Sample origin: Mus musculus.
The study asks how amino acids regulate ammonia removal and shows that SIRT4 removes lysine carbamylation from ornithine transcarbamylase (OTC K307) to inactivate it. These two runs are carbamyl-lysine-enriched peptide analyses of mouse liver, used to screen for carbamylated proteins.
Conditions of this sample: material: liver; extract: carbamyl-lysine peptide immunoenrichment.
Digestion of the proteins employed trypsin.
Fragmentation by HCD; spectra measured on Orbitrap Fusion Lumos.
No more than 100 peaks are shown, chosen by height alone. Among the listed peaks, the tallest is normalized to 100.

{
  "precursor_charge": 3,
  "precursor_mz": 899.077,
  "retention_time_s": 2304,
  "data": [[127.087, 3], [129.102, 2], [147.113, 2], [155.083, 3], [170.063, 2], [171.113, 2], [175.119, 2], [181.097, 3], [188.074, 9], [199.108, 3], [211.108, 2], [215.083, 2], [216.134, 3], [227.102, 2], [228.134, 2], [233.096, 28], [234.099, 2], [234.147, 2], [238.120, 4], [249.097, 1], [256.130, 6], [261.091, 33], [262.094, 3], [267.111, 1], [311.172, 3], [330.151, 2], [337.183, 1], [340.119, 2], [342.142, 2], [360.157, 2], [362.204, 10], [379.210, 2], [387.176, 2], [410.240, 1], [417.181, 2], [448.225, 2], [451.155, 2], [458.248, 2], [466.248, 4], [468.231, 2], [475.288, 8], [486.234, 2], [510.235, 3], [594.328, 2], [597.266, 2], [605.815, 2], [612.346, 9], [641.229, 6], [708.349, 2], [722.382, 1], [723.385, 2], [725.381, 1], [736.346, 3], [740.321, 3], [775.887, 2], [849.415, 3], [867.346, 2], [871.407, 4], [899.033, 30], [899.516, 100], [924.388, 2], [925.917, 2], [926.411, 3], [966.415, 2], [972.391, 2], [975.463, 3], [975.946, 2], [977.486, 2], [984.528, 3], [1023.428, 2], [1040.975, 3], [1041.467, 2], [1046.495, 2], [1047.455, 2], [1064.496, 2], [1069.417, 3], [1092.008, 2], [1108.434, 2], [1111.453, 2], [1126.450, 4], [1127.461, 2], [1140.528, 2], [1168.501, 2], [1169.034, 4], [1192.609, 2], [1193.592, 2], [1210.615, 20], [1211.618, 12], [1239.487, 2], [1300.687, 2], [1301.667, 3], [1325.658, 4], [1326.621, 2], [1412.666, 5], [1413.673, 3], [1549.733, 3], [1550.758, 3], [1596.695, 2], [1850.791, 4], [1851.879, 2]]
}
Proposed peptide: MEVGPTMVGDEHSDPELMQHLGASK
Estimated probability: 99%
Modifications: none | Matched intensity: 46% | From protein: GTP cyclohydrolase 1 feedback regulatory protein (Gchfr, P99025) | Position in protein: 12-36
Annotation: 127.087 (internal-GP-CO), 129.102 (y1-H2O), 147.113 (y1), 155.083 (internal-GP), 171.113 (internal-LG), 181.097 (internal-PT-H2O), 199.108 (internal-PT), 216.134 (y2-H2O), 227.102 (internal-PE), 233.096 (a2), 234.099 (a2 isotope), 234.147 (y2), 238.120 (internal-GPT-H2O), 249.097 (internal-EH-H2O), 256.130 (internal-GPT), 261.091 (b2), 262.094 (b2 isotope), 267.111 (internal-EH), 330.151 (internal-PTM), 342.142 (b3-H2O), 360.157 (b3), 362.204 (y4), 379.210 (internal-QHL), 417.181 (b4), 475.288 (y5), 594.328 (y6-H2O), 597.266 (b6-H2O), 605.815 (y11 2+), 612.346 (y6), 722.382 (y7-H2O), 723.385 (y7-NH3), 736.346 (internal-PELMQH), 925.917 (y17 2+), 926.411 (y17 2+ isotope), 975.463 (y18 2+), 984.528 (y9), 1040.975 (y19 2+), 1192.609 (y11-H2O), 1193.592 (y11-NH3), 1210.615 (y11), 1211.618 (y11 isotope), 1325.658 (y12), 1412.666 (y13), 1413.673 (y13 isotope), 1549.733 (y14)